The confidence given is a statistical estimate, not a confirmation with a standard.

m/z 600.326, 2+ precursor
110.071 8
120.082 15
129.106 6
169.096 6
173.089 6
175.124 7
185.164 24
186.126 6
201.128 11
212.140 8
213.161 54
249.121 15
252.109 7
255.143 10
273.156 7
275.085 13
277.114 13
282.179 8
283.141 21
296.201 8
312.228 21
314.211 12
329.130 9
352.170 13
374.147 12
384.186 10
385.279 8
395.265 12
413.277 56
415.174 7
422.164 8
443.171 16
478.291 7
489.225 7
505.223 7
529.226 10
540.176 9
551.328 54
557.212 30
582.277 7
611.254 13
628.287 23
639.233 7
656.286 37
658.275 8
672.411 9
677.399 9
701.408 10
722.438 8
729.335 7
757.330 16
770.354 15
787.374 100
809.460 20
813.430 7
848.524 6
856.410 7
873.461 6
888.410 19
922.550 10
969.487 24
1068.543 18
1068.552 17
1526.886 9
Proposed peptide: VLVTPGQC[Carbamidomethyl]NVL [very high, 99%]
Calculated mass: 1198.6380 Da
Cleavages seen: 5 of 10
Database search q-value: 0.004
Fragment annotation: 787.374 -> y7, 888.410 -> y8, 213.161 -> b2, 312.228 -> b3, 413.277 -> b4, 969.487 -> b9, 1068.552 -> b10, 770.354 -> y7-NH3, 395.265 -> b4-H2O, 677.399 -> b7-H2O, 185.164 -> a2, 385.279 -> a4, 283.141 -> PGQ internal, 314.211 -> LVT internal, 384.186 -> TPGQ internal, 443.171 -> PGQC[Carbamidomethyl] internal, 557.212 -> PGQC[Carbamidomethyl]N internal, 656.286 -> PGQC[Carbamidomethyl]NV internal

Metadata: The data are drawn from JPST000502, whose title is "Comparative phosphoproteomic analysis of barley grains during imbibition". Conditions of this sample: organism: Hordeum vulgare; strain: Golden Promise; material: embryo; extract: phosphopeptide enrichment (HAMMOC, titania). The peptides result from digestion with trypsin. Instrument for these spectra: TripleTOF 5600.